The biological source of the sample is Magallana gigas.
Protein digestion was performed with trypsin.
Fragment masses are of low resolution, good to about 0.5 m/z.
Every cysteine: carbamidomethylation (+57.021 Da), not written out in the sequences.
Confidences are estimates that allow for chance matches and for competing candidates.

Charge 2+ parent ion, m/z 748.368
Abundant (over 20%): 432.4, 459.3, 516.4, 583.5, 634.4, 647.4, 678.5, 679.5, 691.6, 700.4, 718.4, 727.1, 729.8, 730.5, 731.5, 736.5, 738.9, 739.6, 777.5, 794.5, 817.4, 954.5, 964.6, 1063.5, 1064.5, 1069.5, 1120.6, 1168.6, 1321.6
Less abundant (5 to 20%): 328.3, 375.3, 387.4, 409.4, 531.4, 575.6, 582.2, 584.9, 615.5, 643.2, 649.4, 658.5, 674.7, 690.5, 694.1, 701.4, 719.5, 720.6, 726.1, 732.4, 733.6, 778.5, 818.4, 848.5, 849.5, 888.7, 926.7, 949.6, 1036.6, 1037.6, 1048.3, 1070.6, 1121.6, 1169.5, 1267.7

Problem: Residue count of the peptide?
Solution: Residues: 12.

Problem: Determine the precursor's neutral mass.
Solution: Mass (neutral) 1494.721 Da, computed as (m/z − 1.00728) × 2.

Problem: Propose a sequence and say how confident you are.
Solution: EVVVDCFMELVR, probability 99%

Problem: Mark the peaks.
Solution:
y8 1069.5
y9 1168.6
y7 954.5
prec-H2O++ 739.6
y10++ 634.4
b11 1321.6
y5 647.4
y4 516.4
y6 794.5
y9++ 584.9
y10 1267.7
y8 iso1 1070.6
b3 328.3
y3 387.4
b4-H2O 409.4
y9 iso1 1169.5

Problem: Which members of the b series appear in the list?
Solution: b3 and b11.

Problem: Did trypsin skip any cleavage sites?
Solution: The peptide contains none.